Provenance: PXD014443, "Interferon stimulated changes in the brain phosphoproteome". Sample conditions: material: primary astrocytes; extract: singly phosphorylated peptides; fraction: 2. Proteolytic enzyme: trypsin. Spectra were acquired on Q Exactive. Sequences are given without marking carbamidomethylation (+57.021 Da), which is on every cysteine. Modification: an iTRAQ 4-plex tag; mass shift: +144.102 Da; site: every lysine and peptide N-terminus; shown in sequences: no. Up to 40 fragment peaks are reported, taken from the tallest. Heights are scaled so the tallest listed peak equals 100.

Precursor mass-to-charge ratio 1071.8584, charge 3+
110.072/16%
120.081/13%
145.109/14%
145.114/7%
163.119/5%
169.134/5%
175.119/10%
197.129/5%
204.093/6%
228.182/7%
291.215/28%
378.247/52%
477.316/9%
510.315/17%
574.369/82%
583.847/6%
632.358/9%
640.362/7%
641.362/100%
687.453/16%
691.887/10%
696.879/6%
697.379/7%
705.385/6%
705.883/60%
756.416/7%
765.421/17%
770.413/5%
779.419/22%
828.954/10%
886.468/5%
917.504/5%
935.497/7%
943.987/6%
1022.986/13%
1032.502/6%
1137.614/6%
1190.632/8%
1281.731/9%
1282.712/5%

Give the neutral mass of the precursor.
In daltons, 3212.553, from (m/z − 1.00728) × 3.

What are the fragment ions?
{"291.215": "y1", "378.247": "y2", "477.316": "y3", "574.369": "y4", "687.453": "y5", "917.504": "y7", "510.315": "b6++", "583.847": "b7++", "641.362": "b8++", "705.883": "b9++", "779.419": "b10++", "828.954": "b11++", "632.358": "b8-H2O++", "696.879": "b9-H2O++", "770.413": "b10-H2O++", "169.134": "internal PV-CO", "197.129": "internal PV", "120.081": "imm(F)", "145.109": "whole tag", "697.379": "b9-H2O++ 13C"}

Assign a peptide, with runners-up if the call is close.
SKKGGEFDEFVNDDT[Phospho]DDDLPVSK (very likely, 90%)

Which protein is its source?
RNA polymerase-associated protein CTR9 homolog (Ctr9, Q62018), residues 911 to 933.

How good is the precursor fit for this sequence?
The error is +8.8 ppm, given a calculated m/z of 1071.8489.

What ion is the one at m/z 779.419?
The ion at m/z 779.419 is b10++, corresponding to the first 10 residues (SKKGGEFDEF), charge 2+.

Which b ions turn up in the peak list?
b6, b7, b8, b9, b10 and b11.